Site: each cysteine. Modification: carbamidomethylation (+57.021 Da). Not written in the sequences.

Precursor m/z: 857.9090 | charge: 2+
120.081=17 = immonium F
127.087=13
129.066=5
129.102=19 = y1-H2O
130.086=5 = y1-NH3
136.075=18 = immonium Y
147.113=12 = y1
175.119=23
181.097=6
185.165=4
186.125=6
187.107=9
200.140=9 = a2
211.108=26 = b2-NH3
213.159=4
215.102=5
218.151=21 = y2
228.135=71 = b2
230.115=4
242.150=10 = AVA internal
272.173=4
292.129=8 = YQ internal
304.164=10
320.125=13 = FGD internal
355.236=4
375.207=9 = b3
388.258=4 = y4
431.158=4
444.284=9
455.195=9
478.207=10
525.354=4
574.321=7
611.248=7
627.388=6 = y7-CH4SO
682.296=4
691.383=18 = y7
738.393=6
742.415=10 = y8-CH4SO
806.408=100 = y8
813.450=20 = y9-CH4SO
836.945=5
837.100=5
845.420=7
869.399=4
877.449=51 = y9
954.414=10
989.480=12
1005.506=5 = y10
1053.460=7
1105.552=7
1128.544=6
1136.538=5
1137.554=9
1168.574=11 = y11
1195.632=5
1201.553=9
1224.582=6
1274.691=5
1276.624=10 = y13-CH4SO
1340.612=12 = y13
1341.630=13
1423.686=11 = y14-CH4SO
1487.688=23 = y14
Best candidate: VQFGDYQAN[Deamidated]GVM[Oxidation]AVAK
Conf.: 0.99
Competing matches: -
PTMs: deamidation on N9 and oxidation on M12
Monoisotopic mass: 1713.8032 Da
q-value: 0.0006
From protein: Arginine--tRNA ligase (argS, A0ABD0BUD5)
Residues: 34-49
Species: Enterobacter cloacae
Order not shown by the fragments: V1-Q2, G4-D5, G10-M12, A13-V14

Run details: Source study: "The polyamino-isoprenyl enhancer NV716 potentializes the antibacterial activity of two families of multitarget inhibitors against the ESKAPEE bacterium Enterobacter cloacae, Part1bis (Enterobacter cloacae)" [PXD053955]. Taxon: Enterobacter cloacae. Conditions of this sample: strain: ATCC 23355; material: cell lysate; extract: streptavidin enrichment of click-labelled proteins. Digest: trypsin. The instrument used was Q Exactive Plus. The software merged each recognised isotope cluster into one peak at charge 1.